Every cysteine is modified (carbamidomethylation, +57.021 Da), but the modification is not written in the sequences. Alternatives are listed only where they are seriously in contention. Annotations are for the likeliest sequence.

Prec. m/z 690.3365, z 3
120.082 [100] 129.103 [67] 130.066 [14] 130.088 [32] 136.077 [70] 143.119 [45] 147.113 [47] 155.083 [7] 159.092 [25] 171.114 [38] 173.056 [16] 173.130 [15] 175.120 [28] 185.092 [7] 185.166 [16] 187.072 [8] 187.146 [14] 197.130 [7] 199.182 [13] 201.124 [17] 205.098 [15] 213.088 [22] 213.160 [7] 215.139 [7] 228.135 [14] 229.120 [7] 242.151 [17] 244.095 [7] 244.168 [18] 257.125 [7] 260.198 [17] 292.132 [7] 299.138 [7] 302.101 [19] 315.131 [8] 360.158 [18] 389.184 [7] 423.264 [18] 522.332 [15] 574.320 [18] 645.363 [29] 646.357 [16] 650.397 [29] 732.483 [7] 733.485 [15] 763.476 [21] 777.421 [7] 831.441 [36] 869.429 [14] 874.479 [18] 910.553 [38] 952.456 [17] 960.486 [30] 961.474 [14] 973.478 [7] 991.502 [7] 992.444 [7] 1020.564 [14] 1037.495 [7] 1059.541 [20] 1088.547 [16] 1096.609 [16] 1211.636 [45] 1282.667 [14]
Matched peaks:
  147.113 y1
  260.198 y2
  574.320 y5
  645.363 y6
  831.441 y7
  960.486 y8
  1059.541 y9
  292.132 b2
  129.103 y1-H2O
  130.088 y1-NH3
  992.444 b9-H2O
  315.131 internal ANE
  136.077 immonium Y
  159.092 immonium W
Call: YQQSTESSVVEWANEALK
Estimated probability: 0.90
Chemical formula: C90H137N23O33
Theoretical neutral mass: 2067.9749 Da
Backbone bonds with an ion: 8 of 17

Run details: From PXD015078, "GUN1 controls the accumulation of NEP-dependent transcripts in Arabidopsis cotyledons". The sample analysed here came from Arabidopsis thaliana. Protease for the digest: trypsin. Acquisition instrument: Q Exactive.